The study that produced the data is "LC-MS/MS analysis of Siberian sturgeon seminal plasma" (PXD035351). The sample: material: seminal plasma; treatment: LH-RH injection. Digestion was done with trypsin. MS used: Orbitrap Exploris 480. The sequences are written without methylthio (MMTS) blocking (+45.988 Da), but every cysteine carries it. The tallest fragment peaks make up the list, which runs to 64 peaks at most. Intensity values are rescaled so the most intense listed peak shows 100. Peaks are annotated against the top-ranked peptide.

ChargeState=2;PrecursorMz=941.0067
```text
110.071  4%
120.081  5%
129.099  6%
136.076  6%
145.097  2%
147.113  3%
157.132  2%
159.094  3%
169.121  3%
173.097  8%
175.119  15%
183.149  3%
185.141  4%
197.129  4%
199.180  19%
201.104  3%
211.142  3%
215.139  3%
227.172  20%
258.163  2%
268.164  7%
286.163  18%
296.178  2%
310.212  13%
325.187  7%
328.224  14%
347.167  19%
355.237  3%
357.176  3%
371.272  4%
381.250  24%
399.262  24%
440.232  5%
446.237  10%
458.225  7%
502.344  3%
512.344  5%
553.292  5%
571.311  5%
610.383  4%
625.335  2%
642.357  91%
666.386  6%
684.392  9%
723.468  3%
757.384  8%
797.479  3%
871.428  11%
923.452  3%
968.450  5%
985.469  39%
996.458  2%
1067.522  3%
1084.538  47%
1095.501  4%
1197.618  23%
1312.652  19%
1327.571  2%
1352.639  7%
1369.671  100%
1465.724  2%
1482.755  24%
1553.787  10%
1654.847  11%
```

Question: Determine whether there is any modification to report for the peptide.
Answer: The answer is no.

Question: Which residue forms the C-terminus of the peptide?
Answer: It is arginine (R).

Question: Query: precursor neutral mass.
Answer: 1879.999 Da, found by subtracting 1.00728 from the m/z and multiplying the difference by 2.

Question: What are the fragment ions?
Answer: y1+ (175.119), y3+ (347.167), y4+ (446.237), y6+ (642.357), y7+ (757.384), y8+ (871.428), y9+ (985.469), y10+ (1084.538), y11+ (1197.618), y12+ (1312.652), y13+ (1369.671), y14+ (1482.755), y15+ (1553.787), y16+ (1654.847), b2+ (227.172), b3+ (328.224), b4+ (399.262), b5+ (512.344), b7+ (684.392), b8+ (797.479), y6-NH3+ (625.335), y9-NH3+ (968.450), y10-NH3+ (1067.522), y13-NH3+ (1352.639), y14-NH3+ (1465.724), b3-H2O+ (310.212), b4-H2O+ (381.250), b7-H2O+ (666.386), a2+ (199.180), int(PV) (197.129), int(IT) (215.139), int(AIGD) (357.176)

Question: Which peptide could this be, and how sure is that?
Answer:
#1 LITAIGDIVNNDPVVGDR - 0.99